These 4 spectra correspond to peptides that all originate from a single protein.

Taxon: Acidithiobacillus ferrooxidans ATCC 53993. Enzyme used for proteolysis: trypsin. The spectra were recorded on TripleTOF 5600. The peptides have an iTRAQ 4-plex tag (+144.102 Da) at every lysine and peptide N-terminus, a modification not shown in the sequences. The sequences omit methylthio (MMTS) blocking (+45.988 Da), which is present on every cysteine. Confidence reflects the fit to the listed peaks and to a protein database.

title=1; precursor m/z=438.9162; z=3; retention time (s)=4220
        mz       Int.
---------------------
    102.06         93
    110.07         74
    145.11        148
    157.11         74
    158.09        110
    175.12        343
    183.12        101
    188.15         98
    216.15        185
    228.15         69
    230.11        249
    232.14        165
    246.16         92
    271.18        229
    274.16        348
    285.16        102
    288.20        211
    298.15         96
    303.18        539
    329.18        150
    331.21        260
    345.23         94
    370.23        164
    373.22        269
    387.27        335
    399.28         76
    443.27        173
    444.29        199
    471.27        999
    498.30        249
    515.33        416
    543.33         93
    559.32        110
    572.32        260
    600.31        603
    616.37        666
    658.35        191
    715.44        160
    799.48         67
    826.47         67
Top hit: ASPAEVTQVIR
Match confidence: almost certain
Also possible: none
Fragment matches: 175.12 -> y1, 288.20 -> y2, 387.27 -> y3, 515.33 -> y4, 616.37 -> y5, 715.44 -> y6, 216.15 -> b1, 303.18 -> b2, 471.27 -> b4, 600.31 -> b5, 158.09 -> y1-NH3, 271.18 -> y2-NH3, 498.30 -> y4-NH3, 826.47 -> y7-H2O, 285.16 -> b2-H2O, 188.15 -> a1, 443.27 -> a4, 230.11 -> int TQ, 329.18 -> int VTQ

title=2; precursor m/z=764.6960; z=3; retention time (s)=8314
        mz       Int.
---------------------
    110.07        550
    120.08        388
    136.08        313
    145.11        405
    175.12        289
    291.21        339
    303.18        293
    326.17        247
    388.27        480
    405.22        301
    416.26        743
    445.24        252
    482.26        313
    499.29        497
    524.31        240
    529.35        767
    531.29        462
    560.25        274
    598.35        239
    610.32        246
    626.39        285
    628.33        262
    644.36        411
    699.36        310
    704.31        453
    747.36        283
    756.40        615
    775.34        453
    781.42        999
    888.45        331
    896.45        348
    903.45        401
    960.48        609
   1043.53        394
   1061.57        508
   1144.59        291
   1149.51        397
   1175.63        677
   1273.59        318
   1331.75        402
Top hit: HYGSDALMETFDHLINER
Match confidence: almost certain
Also possible: none
Fragment matches: 175.12 -> y1, 531.29 -> y4, 644.36 -> y5, 781.42 -> y6, 896.45 -> y7, 1043.53 -> y8, 1144.59 -> y9, 445.24 -> b2, 704.31 -> b5, 775.34 -> b6, 888.45 -> b7, 110.07 -> Imm-H, 120.08 -> Imm-F

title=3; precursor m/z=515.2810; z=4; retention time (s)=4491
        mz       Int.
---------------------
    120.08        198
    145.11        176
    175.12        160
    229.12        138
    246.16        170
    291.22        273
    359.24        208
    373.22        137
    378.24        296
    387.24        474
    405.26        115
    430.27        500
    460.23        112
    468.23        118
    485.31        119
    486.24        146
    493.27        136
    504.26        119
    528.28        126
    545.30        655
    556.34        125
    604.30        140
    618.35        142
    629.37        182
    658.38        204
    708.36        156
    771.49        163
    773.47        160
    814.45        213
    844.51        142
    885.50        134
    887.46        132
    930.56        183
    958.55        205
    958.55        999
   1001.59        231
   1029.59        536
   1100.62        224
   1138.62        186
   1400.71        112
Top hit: LQKDANAAAGGDLDALAR
Match confidence: almost certain
Also possible: none
Fragment matches: 175.12 -> y1, 246.16 -> y2, 359.24 -> y3, 430.27 -> y4, 545.30 -> y5, 658.38 -> y6, 887.46 -> y9, 773.47 -> b4, 387.24 -> b4++, 844.51 -> b5, 958.55 -> b6, 1029.59 -> b7, 1100.62 -> b8, 1400.71 -> b12, 528.28 -> y5-NH3, 930.56 -> a6, 1001.59 -> a7

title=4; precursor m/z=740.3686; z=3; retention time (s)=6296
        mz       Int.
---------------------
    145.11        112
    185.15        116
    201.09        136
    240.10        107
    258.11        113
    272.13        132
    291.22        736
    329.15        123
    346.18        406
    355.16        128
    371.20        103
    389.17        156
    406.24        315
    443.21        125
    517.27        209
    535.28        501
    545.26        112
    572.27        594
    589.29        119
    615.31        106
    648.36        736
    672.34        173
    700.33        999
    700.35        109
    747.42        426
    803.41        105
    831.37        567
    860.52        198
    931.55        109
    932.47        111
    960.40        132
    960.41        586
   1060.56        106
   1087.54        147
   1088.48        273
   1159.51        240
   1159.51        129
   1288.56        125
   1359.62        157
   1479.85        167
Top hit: SNPEQMEQAEALVLEDK
Match confidence: almost certain
Also possible: none
Fragment matches: 291.22 -> y1, 406.24 -> y2, 535.28 -> y3, 648.36 -> y4, 747.42 -> y5, 860.52 -> y6, 931.55 -> y7, 346.18 -> b2, 572.27 -> b4, 700.33 -> b5, 831.37 -> b6, 960.41 -> b7, 1088.48 -> b8, 1159.51 -> b9, 1288.56 -> b10, 1359.62 -> b11, 517.27 -> y3-H2O, 672.34 -> a5, 201.09 -> int AE, 258.11 -> int EQ, 355.16 -> int PEQ

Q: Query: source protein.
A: Trigger factor (tig, B7J789).

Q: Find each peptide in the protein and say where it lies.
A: HYGSDALMETFDHLINER (64-81), LQKDANAAAGGDLDALAR (320-337), ASPAEVTQVIR (357-367), SNPEQMEQAEALVLEDK (385-401).

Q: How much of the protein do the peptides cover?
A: covered=64; length=434 residues; coverage=15%